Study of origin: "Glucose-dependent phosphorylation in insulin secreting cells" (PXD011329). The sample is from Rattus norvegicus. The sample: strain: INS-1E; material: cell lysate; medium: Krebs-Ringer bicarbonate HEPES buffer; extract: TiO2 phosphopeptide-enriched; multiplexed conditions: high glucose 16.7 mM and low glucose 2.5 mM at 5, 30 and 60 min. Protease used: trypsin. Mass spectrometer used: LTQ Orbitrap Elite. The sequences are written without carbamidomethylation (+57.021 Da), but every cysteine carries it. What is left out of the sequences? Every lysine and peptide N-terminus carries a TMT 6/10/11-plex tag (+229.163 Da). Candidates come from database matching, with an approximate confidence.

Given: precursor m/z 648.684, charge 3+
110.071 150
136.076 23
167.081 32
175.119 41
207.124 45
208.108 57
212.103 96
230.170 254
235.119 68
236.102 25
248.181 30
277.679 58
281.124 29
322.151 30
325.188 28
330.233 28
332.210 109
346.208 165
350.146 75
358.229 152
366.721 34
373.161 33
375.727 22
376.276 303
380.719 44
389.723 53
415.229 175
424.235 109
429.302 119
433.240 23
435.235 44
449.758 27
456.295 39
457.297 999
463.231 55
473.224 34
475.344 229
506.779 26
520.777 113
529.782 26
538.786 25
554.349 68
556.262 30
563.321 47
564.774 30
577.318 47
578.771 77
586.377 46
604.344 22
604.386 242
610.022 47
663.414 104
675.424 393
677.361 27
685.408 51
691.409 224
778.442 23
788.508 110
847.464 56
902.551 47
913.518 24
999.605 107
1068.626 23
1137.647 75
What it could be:
1. GAVPHSS(ph)PNLAEVK | 0.98
Mods: phosphorylation on S7
Chemical formula: C77[13C]8H141N20[15N]2O27P
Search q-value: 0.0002
Protein: Protein deacetylase HDAC6 (Hdac6, A0A8I6GM68)
Position in protein: 37-50
Taxon: Rattus norvegicus
Neutral mass: 1943.030 Da
Residues whose order the peaks leave open: G1-A2
Annotation: 110.071 (H immonium); 207.124 (internal PH-CO); 212.103 (internal PN); 230.170 (cleaved tag); 235.119 (internal PH); 322.151 (internal PHS); 325.188 (internal PNL); 330.233 (a2+); 346.208 (b5++); 358.229 (b2+); 376.276 (y1+); 380.719 (b6-H2O++); 389.723 (b6++); 424.235 (b7-H3PO4++); 429.302 (a3+); 457.297 (b3+); 473.224 (b7++); 475.344 (y2+); 529.782 (b9-H3PO4++); 554.349 (b4+); 578.771 (b9++); 586.377 (y3-H2O+); 604.386 (y3+); 663.414 (a5+); 675.424 (y4+); 691.409 (b5+); 778.442 (b6+); 788.508 (y5+); 847.464 (b7-H3PO4+); 902.551 (y6+); 999.605 (y7+); 1068.626 (y8-H3PO4+)